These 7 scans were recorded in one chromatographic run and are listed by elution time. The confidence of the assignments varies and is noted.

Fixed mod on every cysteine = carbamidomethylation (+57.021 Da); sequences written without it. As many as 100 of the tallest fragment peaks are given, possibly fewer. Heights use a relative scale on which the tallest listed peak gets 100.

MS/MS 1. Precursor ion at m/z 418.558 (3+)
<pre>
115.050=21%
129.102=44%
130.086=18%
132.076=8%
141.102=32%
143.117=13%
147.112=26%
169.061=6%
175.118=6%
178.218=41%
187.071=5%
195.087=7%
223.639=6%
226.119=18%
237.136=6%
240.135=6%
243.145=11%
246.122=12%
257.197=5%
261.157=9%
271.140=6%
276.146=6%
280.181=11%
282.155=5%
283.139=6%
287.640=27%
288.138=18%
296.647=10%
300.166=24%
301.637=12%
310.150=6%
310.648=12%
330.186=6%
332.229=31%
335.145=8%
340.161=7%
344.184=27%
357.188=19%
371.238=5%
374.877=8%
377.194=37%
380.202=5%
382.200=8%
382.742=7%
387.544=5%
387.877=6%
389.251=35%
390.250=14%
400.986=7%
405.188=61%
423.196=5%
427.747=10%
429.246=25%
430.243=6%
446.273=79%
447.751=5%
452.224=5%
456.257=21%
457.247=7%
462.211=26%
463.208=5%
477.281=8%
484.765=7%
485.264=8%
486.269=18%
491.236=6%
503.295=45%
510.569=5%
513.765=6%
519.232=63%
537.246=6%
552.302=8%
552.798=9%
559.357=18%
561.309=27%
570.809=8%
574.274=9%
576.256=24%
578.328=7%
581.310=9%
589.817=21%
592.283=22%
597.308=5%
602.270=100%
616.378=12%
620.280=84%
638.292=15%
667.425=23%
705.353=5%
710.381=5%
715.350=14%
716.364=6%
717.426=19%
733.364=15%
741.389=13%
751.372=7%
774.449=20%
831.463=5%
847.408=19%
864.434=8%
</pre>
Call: EGVHGGTLNK[+114.0429]K
Est. probability: 99%
Share of listed intensity explained: 36%
Bond coverage: 9 of 10
Protein's organism: Homo sapiens
Order taken from the database: E1-G2
Marked peaks:
* 129.102 = y1-H2O+
* 130.086 = y1-NH3+
* 147.112 = y1+
* 169.061 = b2-H2O+
* 187.071 = b2+
* 310.648 = b7-H2O++
* 371.238 = y2-H2O+
* 389.251 = y2+
* 405.188 = b4-H2O+
* 423.196 = b4+
* 462.211 = b5-H2O+
* 484.765 = y8++
* 485.264 = y8++ M+1
* 486.269 = y3-NH3+
* 503.295 = y3+
* 519.232 = b6-H2O+
* 537.246 = b6+
* 616.378 = y4+
* 620.280 = b7-H2O+
* 638.292 = b7+
* 717.426 = y5+
* 733.364 = b8-H2O+
* 751.372 = b8+
* 774.449 = y6+
* 831.463 = y7+
* 847.408 = b9-H2O+

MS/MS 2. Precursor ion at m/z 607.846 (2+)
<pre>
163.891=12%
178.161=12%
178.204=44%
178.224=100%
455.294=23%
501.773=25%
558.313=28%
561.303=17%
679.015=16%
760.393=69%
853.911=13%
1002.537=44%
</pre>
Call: VLK[+114.0429]AQAQSQK
Est. probability: 90%
Share of listed intensity explained: 51%
Bond coverage: 4 of 9
Protein's organism: Homo sapiens
Order taken from the database: A4-Q5, A6-K10
Marked peaks:
* 455.294 = b3+
* 501.773 = y8++
* 558.313 = y9++
* 561.303 = y5+
* 760.393 = y7+
* 1002.537 = y8+

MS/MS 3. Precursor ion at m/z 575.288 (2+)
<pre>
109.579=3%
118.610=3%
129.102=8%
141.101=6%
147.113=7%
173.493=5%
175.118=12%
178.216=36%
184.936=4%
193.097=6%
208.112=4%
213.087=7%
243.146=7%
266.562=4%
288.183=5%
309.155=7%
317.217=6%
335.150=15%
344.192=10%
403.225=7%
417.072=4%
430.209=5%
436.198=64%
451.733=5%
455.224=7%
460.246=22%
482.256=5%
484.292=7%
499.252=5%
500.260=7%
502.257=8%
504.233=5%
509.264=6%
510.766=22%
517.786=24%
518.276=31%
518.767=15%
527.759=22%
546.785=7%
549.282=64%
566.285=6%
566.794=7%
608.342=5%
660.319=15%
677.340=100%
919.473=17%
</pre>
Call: [+42.0106]-STK[+114.0429]QITCR
Est. probability: 99%
Share of listed intensity explained: 59%
Bond coverage: 7 of 7
Protein's organism: Homo sapiens
Order taken from the database: none
Marked peaks:
* 175.118 = y1+
* 213.087 = b2-H2O+
* 335.150 = y2+
* 344.192 = TK[+114.0429] internal
* 436.198 = y3+
* 451.733 = y6-NH3++
* 455.224 = b3-H2O+
* 460.246 = y6++
* 484.292 = K[+114.0429]QI internal
* 502.257 = y7-NH3++
* 510.766 = y7++
* 549.282 = y4+
* 566.285 = prec-H2O++
* 660.319 = y5-NH3+
* 677.340 = y5+
* 919.473 = y6+

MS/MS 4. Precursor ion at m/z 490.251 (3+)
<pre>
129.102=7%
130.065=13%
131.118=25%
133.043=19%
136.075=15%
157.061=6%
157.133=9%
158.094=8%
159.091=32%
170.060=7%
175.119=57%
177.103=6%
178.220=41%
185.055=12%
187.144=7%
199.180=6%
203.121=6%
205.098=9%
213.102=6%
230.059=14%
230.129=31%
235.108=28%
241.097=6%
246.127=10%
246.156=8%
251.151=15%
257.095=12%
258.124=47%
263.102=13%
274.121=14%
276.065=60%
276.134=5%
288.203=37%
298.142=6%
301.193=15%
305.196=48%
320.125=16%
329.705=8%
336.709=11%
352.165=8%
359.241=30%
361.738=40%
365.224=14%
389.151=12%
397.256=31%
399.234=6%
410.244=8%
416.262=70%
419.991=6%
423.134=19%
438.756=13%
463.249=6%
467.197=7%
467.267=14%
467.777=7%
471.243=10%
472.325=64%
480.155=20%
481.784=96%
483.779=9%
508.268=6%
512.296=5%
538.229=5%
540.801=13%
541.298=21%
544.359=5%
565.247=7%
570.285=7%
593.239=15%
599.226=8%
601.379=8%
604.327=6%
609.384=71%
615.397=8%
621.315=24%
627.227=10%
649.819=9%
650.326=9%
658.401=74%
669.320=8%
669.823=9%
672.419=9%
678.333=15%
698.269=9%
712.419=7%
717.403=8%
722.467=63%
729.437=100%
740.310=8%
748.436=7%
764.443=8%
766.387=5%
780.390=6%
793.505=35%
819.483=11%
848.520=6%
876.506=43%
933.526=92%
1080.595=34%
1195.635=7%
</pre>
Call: ICDFGFAK[+114.0429]QLR
Est. probability: 99%
Share of listed intensity explained: 39%
Bond coverage: 10 of 10
Order taken from the database: none
Marked peaks:
* 133.043 = imm(C(cam))
* 158.094 = y1-NH3+
* 175.119 = y1+
* 246.127 = a2+
* 274.121 = b2+
* 276.134 = GFA internal
* 288.203 = y2+
* 320.125 = DFG internal
* 329.705 = y4++
* 352.165 = FGF internal
* 365.224 = y5++
* 389.151 = b3+
* 399.234 = y3-NH3+
* 416.262 = y3+
* 423.134 = CDF internal
* 438.756 = y6++
* 467.267 = y7++
* 480.155 = CDFG internal
* 540.801 = y8++
* 565.247 = a5+
* 593.239 = b5+
* 658.401 = y4+
* 669.320 = y10-H2O++
* 669.823 = y10-NH3++
* 678.333 = y10++
* 712.419 = y5-NH3+
* 729.437 = y5+
* 740.310 = b6+
* 876.506 = y6+
* 933.526 = y7+
* 1080.595 = y8+
* 1195.635 = y9+

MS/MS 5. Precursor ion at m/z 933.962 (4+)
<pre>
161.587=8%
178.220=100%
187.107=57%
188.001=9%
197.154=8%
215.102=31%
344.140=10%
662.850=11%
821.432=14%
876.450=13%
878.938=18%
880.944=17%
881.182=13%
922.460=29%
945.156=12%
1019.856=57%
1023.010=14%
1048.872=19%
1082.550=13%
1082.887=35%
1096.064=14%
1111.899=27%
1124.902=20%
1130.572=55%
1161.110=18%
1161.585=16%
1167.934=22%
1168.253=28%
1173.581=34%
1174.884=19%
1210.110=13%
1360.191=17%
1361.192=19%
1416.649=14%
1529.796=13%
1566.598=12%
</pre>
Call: DVEGSTSPQIGDKVEFSISDK[+114.0429]QRPGQQVATCVR
Est. probability: 90%
Share of listed intensity explained: 50%
Bond coverage: 11 of 32
Protein's organism: Homo sapiens
Order taken from the database: D1-V2, G4-S5, P8-I10, G11-K13, V14-E15, F16-I18, K21-R33
Marked peaks:
* 187.107 = a2+
* 215.102 = b2+
* 344.140 = b3+
* 821.432 = y13++
* 878.938 = y14++
* 922.460 = y15++
* 1019.856 = y26+++
* 1048.872 = y27+++
* 1082.550 = y28+++
* 1082.887 = y28+++ M+1
* 1096.064 = y18++
* 1130.572 = y30+++
* 1173.581 = y31+++
* 1210.110 = y20++
* 1360.191 = y23++

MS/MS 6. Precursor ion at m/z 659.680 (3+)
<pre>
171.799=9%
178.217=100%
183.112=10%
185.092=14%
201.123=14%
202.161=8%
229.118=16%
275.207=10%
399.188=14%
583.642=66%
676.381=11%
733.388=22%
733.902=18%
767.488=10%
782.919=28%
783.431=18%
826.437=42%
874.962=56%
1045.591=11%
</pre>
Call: LDPSVDFSAFMK[+114.0429]HLKK
Est. probability: 70%
Other contenders: LDPSVDFSAFMKHLK[+114.0429]K (10%); LDPSVDFSAFMKHLKK[+114.0429] (5%)
Protein's organism: Homo sapiens
Marked peaks, taking the likeliest candidate:
* 185.092 = PS internal
* 201.123 = a2+
* 229.118 = b2+
* 275.207 = y2+
* 399.188 = DPSV internal
* 583.642 = y14+++
* 733.388 = y11++
* 767.488 = y5+
* 782.919 = y12++
* 826.437 = y13++
* 874.962 = y14++
* 1045.591 = y7+

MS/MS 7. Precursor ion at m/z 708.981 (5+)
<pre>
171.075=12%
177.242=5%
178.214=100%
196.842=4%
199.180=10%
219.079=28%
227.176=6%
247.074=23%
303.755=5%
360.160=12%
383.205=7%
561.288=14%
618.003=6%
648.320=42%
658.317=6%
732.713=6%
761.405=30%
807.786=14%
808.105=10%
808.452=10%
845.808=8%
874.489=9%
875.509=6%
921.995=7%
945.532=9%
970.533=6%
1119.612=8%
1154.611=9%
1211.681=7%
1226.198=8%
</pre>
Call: DMLLANPHELSLLK[+114.0429]ERNPPLAEALLSGDLEK
Est. probability: 90%
Share of listed intensity explained: 46%
Bond coverage: 9 of 30
Protein's organism: Homo sapiens
Order taken from the database: D1-M2, L4-N6, P7-K14, E15-E22, G27-K31
Marked peaks:
* 199.180 = LL-CO internal
* 219.079 = a2+
* 227.176 = LL internal
* 247.074 = b2+
* 360.160 = b3+
* 561.288 = y5+
* 618.003 = y17+++
* 648.320 = y6+
* 658.317 = b6+
* 761.405 = y7+
* 874.489 = y8+
* 945.532 = y9+

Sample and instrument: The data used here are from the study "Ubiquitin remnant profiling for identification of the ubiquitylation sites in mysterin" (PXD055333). Sample: Homo sapiens. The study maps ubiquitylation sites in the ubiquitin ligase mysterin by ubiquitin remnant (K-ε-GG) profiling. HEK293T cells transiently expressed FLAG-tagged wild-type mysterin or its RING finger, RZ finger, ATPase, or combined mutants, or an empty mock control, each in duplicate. Experimental condition: strain: HEK293T; material: cells; genotype: mysterin RZ finger mutant (H4509A) overexpression; extract: K-ε-GG ubiquitin remnant peptide enrichment. Enzyme: trypsin. MS2 spectra: HCD, acquired on Orbitrap Fusion Lumos.